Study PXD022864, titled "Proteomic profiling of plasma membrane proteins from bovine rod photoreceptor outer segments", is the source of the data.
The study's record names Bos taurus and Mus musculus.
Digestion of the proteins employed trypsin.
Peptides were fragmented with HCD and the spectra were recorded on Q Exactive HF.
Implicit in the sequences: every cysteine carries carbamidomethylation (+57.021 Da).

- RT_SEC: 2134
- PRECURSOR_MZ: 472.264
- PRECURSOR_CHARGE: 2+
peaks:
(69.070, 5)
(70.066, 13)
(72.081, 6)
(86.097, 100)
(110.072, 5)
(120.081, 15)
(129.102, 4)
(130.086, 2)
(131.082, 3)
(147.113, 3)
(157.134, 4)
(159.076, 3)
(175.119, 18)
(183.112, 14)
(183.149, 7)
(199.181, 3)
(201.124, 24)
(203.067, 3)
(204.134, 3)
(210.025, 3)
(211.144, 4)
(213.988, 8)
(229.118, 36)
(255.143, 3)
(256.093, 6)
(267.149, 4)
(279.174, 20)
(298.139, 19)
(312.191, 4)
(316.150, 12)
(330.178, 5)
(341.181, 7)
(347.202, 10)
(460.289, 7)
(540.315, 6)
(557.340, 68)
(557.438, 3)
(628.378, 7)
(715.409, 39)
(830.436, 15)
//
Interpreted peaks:
86.097 imm(L/I)
557.340 y5+
715.409 y7+
229.118 b2+
201.124 a2+
279.174 y5++
298.139 b3-H2O+
175.119 y1+
830.436 y8+
70.066 imm(P)
316.150 b3+
347.202 y3+
628.378 y6+
460.289 y4+
183.149 internal PI-CO
540.315 y5-NH3+
330.178 y3-NH3+
312.191 internal PIT
211.144 internal PI
203.067 internal DS
131.082 internal SA-CO
159.076 internal SA
Possible peptides:
#1 IDSAPITAR (prob. 99%)
Modifications: none; Bonds covered: 7 of 8; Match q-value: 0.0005; Protein match: Pyruvate kinase PKM (Pkm, P52480); Organism: Mus musculus; Termini: one end was not made by the enzyme; Stretches of unproven order: T7-A8